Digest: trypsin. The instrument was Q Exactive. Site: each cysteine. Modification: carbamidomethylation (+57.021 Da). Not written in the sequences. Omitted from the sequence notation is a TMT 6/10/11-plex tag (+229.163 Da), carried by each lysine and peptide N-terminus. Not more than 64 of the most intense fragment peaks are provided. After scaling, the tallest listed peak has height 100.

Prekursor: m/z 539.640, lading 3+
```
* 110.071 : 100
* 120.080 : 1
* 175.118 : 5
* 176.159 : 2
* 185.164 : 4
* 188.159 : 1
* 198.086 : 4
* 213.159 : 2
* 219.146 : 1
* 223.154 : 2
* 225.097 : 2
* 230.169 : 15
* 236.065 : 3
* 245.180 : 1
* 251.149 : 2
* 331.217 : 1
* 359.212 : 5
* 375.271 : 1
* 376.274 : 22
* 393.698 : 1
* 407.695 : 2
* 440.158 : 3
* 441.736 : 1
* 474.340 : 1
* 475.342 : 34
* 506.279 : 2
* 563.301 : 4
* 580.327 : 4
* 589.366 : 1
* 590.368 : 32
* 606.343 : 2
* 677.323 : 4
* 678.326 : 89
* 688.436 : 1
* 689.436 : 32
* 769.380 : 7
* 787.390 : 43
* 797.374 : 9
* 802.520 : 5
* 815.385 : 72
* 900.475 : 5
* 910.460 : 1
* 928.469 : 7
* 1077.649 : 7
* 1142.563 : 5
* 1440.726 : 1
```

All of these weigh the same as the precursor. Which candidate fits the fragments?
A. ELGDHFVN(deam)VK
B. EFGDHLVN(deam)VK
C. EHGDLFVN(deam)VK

B (EFGDHLVN(deam)VK). b and y ions matched in the spectrum: 7 for A, 12 for B and 7 for C.

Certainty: 0.99
Assignments: 376.274 (y(1)) | 475.342 (y(2)) | 590.368 (y(3)) | 689.436 (y(4)) | 802.520 (y(5)) | 359.212 (b(1)) | 506.279 (b(2)) | 563.301 (b(3)) | 678.326 (b(4)) | 815.385 (b(5)) | 928.469 (b(6)) | 1142.563 (b(8)) | 797.374 (b(5)-H2O) | 910.460 (b(6)-H2O) | 331.217 (a(1)) | 787.390 (a(5)) | 900.475 (a(6)) | 185.164 (internal LV-CO) | 213.159 (internal LV) | 223.154 (internal HL-CO) | 251.149 (internal HL) | 110.071 (imm H) | 120.080 (imm F) | 230.169 (tag ion)